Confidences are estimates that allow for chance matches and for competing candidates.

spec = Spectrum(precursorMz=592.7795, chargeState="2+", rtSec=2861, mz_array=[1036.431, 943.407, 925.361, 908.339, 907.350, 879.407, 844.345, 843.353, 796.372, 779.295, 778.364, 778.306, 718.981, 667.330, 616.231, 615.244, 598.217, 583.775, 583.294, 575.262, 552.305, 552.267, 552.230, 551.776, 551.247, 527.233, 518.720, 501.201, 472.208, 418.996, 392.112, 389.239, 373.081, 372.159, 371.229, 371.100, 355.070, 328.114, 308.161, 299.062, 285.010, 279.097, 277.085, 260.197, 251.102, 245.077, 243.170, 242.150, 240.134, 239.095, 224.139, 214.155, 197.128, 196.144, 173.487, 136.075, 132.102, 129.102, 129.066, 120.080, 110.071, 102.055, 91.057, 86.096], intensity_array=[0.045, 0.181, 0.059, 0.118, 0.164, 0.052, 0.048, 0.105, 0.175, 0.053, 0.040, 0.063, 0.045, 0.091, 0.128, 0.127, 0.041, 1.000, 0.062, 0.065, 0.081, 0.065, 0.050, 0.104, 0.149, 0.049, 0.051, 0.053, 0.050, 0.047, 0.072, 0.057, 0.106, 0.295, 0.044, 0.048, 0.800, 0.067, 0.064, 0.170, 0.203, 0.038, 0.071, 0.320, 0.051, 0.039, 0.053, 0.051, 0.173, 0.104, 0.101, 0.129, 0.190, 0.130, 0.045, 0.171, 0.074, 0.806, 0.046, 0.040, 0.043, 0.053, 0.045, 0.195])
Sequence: QLM[Oxidation]EDYEKL, 99%
PTMs: oxidation on M3
Elemental formula: C51H81N11O19S
Precursor error: +1.1 ppm
Bond coverage: 7 of 8
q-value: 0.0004
Protein: Alpha-actinin-1 (ACTN1, P12814)
Protein's organism: Homo sapiens
Precursor neutral mass: 1183.544 Da
Marked peaks: y1 132.102 | y2 260.197 | y3 389.239 | y4 552.305 | y5 667.330 | y6 796.372 | y7 943.407 | y7^2+ 472.208 | b2 242.150 | b7 925.361 | b8^2+ 527.233 | y2-NH3 243.170 | y3-H2O 371.229 | y6-H2O 778.364 | y7-CH4SO 879.407 | b2-H2O 224.139 | b3-NH3 372.159 | b4-NH3 501.201 | b5-H2O 615.244 | b5-NH3 616.231 | b6-H2O 778.306 | b6-NH3 779.295 | b7-H2O 907.350 | b7-NH3 908.339 | b8-NH3 1036.431 | b8-NH3^2+ 518.720 | a2 214.155 | prec-H2O^2+ 583.775 | internal-ED 245.077 | internal-DY-CO 251.102 | internal-M[Oxidation]E 277.085 | internal-DY 279.097 | internal-M[Oxidation]ED 392.112 | immonium L/I 86.096 | immonium E 102.055 | immonium Y 136.075

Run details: Sampled organism(s): Homo sapiens. Experimental condition: run type: fraction series; strain: SK-N-MC expressing HLA-A*02:01; material: cells; health: Ewing sarcoma; treatment: interferon gamma; dose: 100 IU/mL; time: 24 h; extract: HLA class I peptides (bb7.2 immunoprecipitation); fraction: 10. These are peptides measured without any protease digest. Instrument: Orbitrap Fusion, HCD.